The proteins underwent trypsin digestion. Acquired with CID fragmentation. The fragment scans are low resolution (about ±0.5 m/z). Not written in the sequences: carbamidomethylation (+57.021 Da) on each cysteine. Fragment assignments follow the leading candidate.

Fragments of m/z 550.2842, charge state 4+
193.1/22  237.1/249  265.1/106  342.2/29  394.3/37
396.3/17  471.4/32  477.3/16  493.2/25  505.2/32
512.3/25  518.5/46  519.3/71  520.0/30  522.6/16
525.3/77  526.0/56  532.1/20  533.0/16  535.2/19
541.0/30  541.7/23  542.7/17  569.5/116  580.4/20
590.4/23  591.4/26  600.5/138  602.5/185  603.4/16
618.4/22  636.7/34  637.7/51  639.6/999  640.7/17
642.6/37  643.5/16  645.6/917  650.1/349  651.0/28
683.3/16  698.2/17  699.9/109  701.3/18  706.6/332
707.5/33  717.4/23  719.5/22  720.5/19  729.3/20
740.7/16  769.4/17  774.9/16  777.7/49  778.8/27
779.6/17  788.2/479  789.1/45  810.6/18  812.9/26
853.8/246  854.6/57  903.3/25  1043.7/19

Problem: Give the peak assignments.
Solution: 590.4 -> y5, 719.5 -> y6, 600.5 -> y10^2+, 650.1 -> y11^2+, 706.6 -> y12^2+, 788.2 -> y13^2+, 853.8 -> y14^2+, 602.5 -> y15^3+, 645.6 -> y16^3+, 699.9 -> y17^3+, 265.1 -> b2, 493.2 -> b4, 639.6 -> y16-18^3+, 237.1 -> a2, 569.5 -> y14^3+ or b9-18^2+

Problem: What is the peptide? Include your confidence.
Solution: TYEVMYIVRPNIEEDAKK
Assignment confidence: near certain, 99%